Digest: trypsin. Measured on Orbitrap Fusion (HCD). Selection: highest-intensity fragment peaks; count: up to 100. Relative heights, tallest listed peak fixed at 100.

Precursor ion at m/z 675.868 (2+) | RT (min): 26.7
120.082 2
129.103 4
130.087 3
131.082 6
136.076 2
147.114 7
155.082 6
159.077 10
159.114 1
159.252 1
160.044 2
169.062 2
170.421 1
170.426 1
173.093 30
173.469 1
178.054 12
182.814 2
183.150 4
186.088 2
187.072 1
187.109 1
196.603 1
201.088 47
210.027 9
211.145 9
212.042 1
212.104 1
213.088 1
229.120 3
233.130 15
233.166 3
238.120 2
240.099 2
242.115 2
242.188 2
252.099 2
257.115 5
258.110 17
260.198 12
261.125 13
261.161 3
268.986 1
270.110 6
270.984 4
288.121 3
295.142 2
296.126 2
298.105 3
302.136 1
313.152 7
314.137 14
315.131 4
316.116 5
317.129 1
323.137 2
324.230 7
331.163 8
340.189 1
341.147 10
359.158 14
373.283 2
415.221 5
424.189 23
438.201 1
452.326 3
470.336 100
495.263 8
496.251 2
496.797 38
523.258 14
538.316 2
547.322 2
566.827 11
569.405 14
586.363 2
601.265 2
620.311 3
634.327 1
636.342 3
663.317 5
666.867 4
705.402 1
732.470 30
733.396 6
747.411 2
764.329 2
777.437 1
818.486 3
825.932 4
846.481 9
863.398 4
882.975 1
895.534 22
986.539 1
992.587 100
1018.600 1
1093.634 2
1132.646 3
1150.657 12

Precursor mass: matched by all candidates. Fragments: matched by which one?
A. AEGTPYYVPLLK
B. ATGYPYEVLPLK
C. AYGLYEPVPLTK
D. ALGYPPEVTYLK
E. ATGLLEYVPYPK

AEGTPYYVPLLK (A). Matched b and y ions per candidate: 15 for A, 5 for B, 1 for C, 2 for D and 2 for E.

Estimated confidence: very strong
Assigned peaks:
| m/z | ion |
|---|---|
| 129.103 | y1-H2O |
| 130.087 | y1-NH3 |
| 131.082 | internal GT-CO |
| 136.076 | imm(Y) |
| 147.114 | y1 |
| 159.077 | internal GT |
| 169.062 | internal EG-H2O |
| 173.093 | a2 |
| 183.150 | internal PL-CO |
| 187.072 | internal EG |
| 201.088 | b2 |
| 211.145 | internal PL |
| 233.130 | internal PY-CO |
| 240.099 | b3-H2O |
| 242.188 | y2-H2O |
| 258.110 | b3 |
| 260.198 | y2 |
| 261.125 | internal PY |
| 270.110 | internal EGT-H2O |
| 288.121 | internal EGT |
| 324.230 | internal PLL |
| 331.163 | a4 |
| 341.147 | b4-H2O |
| 359.158 | b4 |
| 373.283 | y3 |
| 424.189 | internal PYY |
| 438.201 | b5-H2O |
| 452.326 | y4-H2O |
| 470.336 | y4 |
| 496.797 | y8^2 |
| 523.258 | internal PYYV |
| 538.316 | y9-H2O^2 |
| 547.322 | y9^2 |
| 566.827 | y10-H2O^2 |
| 569.405 | y5 |
| 601.265 | b6-H2O |
| 620.311 | internal PYYVP |
| 666.867 | prec-H2O^2 |
| 732.470 | y6 |
| 733.396 | internal PYYVPL |
| 764.329 | b7-H2O |
| 863.398 | b8-H2O |
| 895.534 | y7 |
| 992.587 | y8 |
| 1093.634 | y9 |
| 1132.646 | y10-H2O |
| 1150.657 | y10 |